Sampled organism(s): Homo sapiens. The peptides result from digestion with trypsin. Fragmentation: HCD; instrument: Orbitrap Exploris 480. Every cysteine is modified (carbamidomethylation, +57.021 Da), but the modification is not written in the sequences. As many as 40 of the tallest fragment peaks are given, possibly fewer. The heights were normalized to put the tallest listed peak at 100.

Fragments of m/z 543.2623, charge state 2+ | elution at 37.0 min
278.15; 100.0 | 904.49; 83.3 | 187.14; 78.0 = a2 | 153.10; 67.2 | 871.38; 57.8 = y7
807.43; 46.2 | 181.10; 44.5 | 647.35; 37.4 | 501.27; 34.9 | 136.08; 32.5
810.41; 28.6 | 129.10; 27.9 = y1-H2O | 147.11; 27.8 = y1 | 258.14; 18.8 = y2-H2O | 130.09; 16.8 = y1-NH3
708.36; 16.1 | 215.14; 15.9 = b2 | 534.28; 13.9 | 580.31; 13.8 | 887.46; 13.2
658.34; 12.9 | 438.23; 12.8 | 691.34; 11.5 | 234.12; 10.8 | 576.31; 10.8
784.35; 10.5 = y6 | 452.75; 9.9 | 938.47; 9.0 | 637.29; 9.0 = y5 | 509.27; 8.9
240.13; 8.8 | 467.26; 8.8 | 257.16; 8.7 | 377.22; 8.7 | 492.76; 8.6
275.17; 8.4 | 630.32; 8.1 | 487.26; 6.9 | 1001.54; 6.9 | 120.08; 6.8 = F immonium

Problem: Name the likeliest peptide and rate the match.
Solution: TLSFTEMEK (prob. 0.99)

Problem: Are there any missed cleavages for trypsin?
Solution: None were missed.

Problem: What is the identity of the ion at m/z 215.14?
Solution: The signal at m/z 215.14 is annotated b2: the first 2 residues (TL), charge 1+.